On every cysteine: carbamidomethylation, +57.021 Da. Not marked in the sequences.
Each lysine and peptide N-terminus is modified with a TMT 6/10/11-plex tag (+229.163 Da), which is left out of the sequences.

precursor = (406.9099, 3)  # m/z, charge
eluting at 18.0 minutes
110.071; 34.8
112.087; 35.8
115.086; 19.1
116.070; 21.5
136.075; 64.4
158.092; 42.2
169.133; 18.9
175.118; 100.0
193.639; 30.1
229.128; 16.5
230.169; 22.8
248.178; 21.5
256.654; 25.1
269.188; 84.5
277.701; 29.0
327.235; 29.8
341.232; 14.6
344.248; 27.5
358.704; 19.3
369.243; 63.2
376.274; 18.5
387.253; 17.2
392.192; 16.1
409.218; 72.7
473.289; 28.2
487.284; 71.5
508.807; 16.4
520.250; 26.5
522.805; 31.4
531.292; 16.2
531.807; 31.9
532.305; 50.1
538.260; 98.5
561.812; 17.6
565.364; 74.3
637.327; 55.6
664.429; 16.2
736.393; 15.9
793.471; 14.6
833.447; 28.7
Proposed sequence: RPVVEYAR (prob. 0.99)
Modified residues: only the fixed ones | Elemental formula: C52[13C]4H92N15[15N]O14 | Precursor mass error: -0.4 ppm | Explained intensity: 59% | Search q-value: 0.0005 | Neutral mass: 1217.708 Da
Peak labels: {"175.118": "y1", "538.260": "y4", "565.364": "b3-17", "409.218": "y3", "487.284": "b6^2", "136.075": "imm Y", "637.327": "y5", "158.092": "y1-17", "112.087": "imm R-17", "522.805": "b7^2", "193.639": "b1^2", "833.447": "y7", "520.250": "y4-18", "230.169": "whole tag", "229.128": "y2-17", "664.429": "b4-17", "392.192": "y3-17", "736.393": "y6", "341.232": "b4^2", "793.471": "b5-17"}

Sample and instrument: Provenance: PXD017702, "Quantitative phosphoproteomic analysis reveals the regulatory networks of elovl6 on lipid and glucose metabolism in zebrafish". In terms of species, the sample is from Danio rerio. Conditions of this sample: material: liver; extract: IMAC phosphopeptide enrichment; tmt mix: wild type and elovl6 knockout livers. Protease used: trypsin. Setup: Q Exactive Plus, HCD.